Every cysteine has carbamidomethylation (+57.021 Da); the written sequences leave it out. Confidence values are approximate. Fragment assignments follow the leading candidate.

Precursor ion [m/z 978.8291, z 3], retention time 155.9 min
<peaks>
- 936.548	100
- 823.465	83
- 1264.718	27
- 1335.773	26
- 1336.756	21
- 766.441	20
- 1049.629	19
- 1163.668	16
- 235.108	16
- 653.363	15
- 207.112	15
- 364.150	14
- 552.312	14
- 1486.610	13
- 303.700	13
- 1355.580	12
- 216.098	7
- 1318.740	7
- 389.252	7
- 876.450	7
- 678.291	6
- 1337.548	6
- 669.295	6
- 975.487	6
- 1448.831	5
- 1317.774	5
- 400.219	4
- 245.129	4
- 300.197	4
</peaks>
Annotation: y3 (389.252), y4 (552.312), y5 (653.363), y6 (766.441), y7 (823.465), y8 (936.548), y9 (1049.629), y10 (1163.668), y11 (1264.718), y12 (1335.773), y13 (1448.831), b2 (235.108), b3 (364.150), b11 (1355.580), b11++ (678.291), b12 (1486.610), y12-H2O (1317.774), y12-NH3 (1318.740), b11-H2O++ (669.295), a2 (207.112), int TN (216.098), int MI (245.129), int IATN (400.219)
Potential peptides: {"AYEANFKDWETMIATNIIGLTYLTR": "secure"}
Elemental formula: C134H204N32O40S; Theoretical neutral mass: 2933.4633 Da; Precursor mass error: +0.7 ppm; Bonds covered: 14 of 24; Source protein: SDR family oxidoreductase (IGS65_003040, A0AAX1K411); Observed mass: 2933.465 Da

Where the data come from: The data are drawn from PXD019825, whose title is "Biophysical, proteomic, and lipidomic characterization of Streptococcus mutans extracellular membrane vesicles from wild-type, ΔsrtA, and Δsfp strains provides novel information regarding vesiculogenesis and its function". Sample origin: Streptococcus mutans serotype C. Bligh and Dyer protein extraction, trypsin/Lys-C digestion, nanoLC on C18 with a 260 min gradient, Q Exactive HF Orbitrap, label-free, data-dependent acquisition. Experimental condition: material: cytoplasmic membrane; medium: Terleckyj defined medium; genotype: sfp deletion. Digest: trypsin. The experiment used Q Exactive HF as its mass spectrometer.